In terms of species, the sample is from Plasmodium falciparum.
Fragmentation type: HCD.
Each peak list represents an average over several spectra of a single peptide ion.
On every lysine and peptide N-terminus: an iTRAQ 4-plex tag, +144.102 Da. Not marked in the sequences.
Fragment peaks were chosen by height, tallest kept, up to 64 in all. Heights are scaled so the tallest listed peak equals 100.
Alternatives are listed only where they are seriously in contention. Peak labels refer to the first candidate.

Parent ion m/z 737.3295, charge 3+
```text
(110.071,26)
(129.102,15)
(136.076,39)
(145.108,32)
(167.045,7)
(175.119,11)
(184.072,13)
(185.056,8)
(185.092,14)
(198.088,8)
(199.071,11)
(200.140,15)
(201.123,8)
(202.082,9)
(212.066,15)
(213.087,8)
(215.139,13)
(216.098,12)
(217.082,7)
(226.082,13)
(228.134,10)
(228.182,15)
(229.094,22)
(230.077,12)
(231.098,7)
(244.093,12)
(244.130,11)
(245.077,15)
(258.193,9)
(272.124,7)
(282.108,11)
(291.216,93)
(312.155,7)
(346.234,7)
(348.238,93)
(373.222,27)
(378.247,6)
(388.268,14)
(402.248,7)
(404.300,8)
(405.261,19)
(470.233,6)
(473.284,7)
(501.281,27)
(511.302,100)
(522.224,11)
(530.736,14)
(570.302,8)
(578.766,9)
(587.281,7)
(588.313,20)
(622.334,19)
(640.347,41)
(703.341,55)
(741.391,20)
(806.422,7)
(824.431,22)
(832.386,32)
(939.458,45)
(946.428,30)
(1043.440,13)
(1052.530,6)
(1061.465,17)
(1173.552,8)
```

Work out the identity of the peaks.
291.22 [y1]; 348.24 [y2]; 511.30 [y3]; 640.35 [y4]; 741.39 [y5]; 258.19 [b1]; 373.22 [b2]; 501.28 [b3]; 588.31 [b4]; 703.34 [b5]; 832.39 [b6]; 946.43 [b7]; 1173.55 [b9]; 622.33 [y4-H2O]; 824.43 [y6-H3PO4]; 939.46 [y7-H3PO4]; 470.23 [y7-H3PO4++]; 570.30 [b4-H2O]; 1043.44 [b8-NH3]; 473.28 [a3]; 198.09 [int. QS-H2O]; 200.14 [int. NL-CO]; 213.09 [int. TE-H2O]; 216.10 [int. QS]; 217.08 [int. DE-CO]; 228.13 [int. NL]; 229.09 [int. NN]; 231.10 [int. TE]; 244.09 [int. DQ]; 245.08 [int. DE]; 136.08 [Y immonium]; 145.11 [cleaved tag]

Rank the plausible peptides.
IDQSDENNLDT[+79.9663]TEYGK
Posterior probability: 95%
Lower-ranked matches: none found